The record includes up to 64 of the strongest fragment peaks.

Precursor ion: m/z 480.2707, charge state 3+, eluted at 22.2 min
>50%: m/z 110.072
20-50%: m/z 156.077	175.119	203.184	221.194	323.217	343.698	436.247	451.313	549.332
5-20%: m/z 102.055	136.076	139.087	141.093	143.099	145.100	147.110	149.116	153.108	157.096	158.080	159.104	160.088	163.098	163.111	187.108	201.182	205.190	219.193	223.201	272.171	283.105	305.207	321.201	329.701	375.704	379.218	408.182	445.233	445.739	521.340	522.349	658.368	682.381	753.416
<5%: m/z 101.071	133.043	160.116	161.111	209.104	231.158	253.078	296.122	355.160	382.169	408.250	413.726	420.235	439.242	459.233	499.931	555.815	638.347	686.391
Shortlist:
1. (itraq8)-MIHAC(cam)AK(itraq8) (99%)
Modifications: an iTRAQ 8-plex tag on the N-terminus, carbamidomethylation on C5 and an iTRAQ 8-plex tag on K7 | Molecular formula: C48[13C]14H107N17[15N]2O15S2 | Precursor error: -9.9 ppm | Bonds covered: 6 of 6 | Neutral mass: 1437.790 Da | Order taken from the database: none
Fragment annotation: 110.072 (H immonium), 133.043 (C(cam) immonium), 305.207 (cleaved tag), 343.698 (b3++), 379.218 (b4++), 408.250 (a1), 436.247 (b1), 445.739 (y5++), 451.313 (y1), 459.233 (b5++), 521.340 (a2), 522.349 (y2), 549.332 (b2), 682.381 (y3), 686.391 (b3), 753.416 (y4)

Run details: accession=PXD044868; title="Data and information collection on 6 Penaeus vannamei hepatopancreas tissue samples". Sampled organism(s): Penaeus vannamei. Sample conditions: material: hepatopancreas; treatment: white spot syndrome virus infection; time: 12 h post infection. The digest was prepared with trypsin. What were the spectra measured on? Q Exactive HF.